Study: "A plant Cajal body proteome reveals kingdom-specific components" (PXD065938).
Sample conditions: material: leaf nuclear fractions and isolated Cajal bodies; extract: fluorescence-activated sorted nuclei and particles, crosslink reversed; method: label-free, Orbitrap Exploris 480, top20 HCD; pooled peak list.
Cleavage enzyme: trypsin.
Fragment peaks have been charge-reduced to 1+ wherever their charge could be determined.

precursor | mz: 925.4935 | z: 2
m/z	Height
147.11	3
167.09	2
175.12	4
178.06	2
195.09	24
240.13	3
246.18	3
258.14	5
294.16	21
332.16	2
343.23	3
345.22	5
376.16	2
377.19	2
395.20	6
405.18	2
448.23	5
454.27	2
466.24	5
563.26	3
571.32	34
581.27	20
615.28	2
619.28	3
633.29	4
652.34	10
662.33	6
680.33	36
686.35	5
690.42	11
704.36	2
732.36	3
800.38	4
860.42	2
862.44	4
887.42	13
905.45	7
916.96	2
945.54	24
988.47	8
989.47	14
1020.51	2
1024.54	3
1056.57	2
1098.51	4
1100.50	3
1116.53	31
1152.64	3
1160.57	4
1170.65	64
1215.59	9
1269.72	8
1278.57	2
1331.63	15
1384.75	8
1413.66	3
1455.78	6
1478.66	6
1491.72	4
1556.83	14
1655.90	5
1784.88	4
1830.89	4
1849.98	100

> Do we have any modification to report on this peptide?
Negative.

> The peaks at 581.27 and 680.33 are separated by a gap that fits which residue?
The residue matching the gap of 99.06 is valine (V), residue mass 99.07.

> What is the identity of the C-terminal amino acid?
It is lysine (K).

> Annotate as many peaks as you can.
* 147.11 = y1 +K
* 246.18 = y2 +V
* 690.42 = y6
* 945.54 = y9 +PGT
* 1170.65 = y11 +PQ
* 1269.72 = y12 +V
* 1384.75 = y13 +D
* 1455.78 = y14 +A
* 1556.83 = y15 +T
* 1655.90 = y16 +V
* 195.09 = b2 +GH
* 294.16 = b3 +V
* 395.20 = b4 +T
* 466.24 = b5 +A
* 581.27 = b6 +D
* 680.33 = b7 +V
* 905.45 = b9 +PQ
* 1160.57 = b12 +PGT
* 1491.72 = b15 +PAY
* 1056.57 = y10-NH3
* 1152.64 = y11-H2O
* 377.19 = b4-H2O
* 448.23 = b5-H2O
* 563.26 = b6-H2O
* 662.33 = b7-H2O
* 167.09 = a2
* 652.34 = a7
* 1849.98 = prec
* 332.16 = internal PAY

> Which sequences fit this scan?
GHVTADVPQPGTPAYIVK
Est. probability: 99%
Runners-up: none in contention

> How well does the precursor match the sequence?
Error -0.5 ppm vs. calculated m/z 925.4940.

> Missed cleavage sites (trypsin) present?
None.

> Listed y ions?
y1, y2, y6, y9, y11, y12, y13, y14, y15 and y16.